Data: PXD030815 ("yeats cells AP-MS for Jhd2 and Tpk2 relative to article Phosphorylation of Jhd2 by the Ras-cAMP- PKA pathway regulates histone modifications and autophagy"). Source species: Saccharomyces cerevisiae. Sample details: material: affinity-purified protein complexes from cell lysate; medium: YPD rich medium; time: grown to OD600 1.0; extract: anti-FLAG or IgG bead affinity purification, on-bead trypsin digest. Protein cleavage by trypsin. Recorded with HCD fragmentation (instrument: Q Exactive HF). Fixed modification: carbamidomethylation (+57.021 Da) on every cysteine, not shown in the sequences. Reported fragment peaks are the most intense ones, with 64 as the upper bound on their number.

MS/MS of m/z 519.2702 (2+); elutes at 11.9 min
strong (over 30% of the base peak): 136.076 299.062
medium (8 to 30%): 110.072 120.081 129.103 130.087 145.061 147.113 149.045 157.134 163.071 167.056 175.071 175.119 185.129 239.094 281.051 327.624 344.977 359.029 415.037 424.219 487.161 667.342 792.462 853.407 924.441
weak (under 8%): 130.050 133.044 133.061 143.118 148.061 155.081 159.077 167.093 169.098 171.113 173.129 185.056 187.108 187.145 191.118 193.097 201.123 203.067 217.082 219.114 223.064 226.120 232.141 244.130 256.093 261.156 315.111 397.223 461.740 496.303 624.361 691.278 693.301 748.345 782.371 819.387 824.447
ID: IAADGSVYNK (90%)
Mods: none; Elemental formula: C45H72N12O16; Error: +6.7 ppm; Share of listed intensity explained: 28%; Backbone bonds with an ion: 7 of 9; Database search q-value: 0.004; From protein: Hexokinase-1 (HXK1, P04806); Position in protein: 414-423; Termini: one end was not made by the enzyme; Order not fixed by the main ion series: G5-V7
Peak labels:
147.113  y1
261.156  y2
424.219  y3
667.342  y6
782.371  y7
853.407  y8
924.441  y9
185.129  b2
129.103  y1-H2O
130.087  y1-NH3
244.130  y2-NH3
157.134  a2
136.076  Imm-Y